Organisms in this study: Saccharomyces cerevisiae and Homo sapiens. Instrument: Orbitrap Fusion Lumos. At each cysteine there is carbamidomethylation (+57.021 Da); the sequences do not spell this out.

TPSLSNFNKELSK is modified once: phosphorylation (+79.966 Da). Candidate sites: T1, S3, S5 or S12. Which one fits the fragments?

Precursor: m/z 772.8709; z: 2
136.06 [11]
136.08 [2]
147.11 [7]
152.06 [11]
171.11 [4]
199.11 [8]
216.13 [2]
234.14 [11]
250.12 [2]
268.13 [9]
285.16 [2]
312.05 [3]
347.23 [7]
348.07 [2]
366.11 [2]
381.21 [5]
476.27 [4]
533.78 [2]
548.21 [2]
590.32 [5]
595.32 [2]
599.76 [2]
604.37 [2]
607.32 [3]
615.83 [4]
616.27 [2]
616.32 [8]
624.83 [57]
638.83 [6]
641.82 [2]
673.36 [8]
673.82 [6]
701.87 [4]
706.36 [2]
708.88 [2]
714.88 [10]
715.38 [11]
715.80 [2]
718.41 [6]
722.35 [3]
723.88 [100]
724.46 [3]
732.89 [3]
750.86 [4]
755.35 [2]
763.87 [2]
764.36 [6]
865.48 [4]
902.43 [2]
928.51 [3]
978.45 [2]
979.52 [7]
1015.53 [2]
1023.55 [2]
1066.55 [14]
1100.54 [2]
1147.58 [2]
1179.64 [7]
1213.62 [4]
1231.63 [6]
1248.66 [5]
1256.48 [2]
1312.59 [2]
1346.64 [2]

S3 is the site: TPS(+79.97)LSNFNKELSK. The ions b2 at 199.11, y11 2+ at 673.82 and y12 2+ at 722.35 fit S3 and not T1. Fits S3, not S5: y10 2+ at 590.32, y9 at 1066.55 and y10 at 1179.64. The site that agrees with y2 at 234.14, y9 at 1066.55 and y10 at 1179.64 is S3 and not S12.

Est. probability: 99%
Marked peaks:
| m/z | ion |
|---|---|
| 147.11 | y1 |
| 234.14 | y2 |
| 347.23 | y3 |
| 476.27 | y4 |
| 604.37 | y5 |
| 718.41 | y6 |
| 865.48 | y7 |
| 979.52 | y8 |
| 1066.55 | y9 |
| 533.78 | y9 2+ |
| 1179.64 | y10 |
| 590.32 | y10 2+ |
| 1346.64 | y11 |
| 673.82 | y11 2+ |
| 722.35 | y12 2+ |
| 199.11 | b2 |
| 366.11 | b3 |
| 599.76 | b10 2+ |
| 216.13 | y2-H2O |
| 1248.66 | y11-H3PO4 |
| 624.83 | y11-H3PO4 2+ |
| 673.36 | y12-H3PO4 2+ |
| 268.13 | b3-H3PO4 |
| 381.21 | b4-H3PO4 |
| 548.21 | b5-H2O |
| 1100.54 | b10-H3PO4 |
| 1213.62 | b11-H3PO4 |
| 607.32 | b11-H3PO4 2+ |
| 171.11 | a2 |
| 723.88 | p-H3PO4 2+ |
| 763.87 | p-H2O 2+ |
| 764.36 | p-NH3 2+ |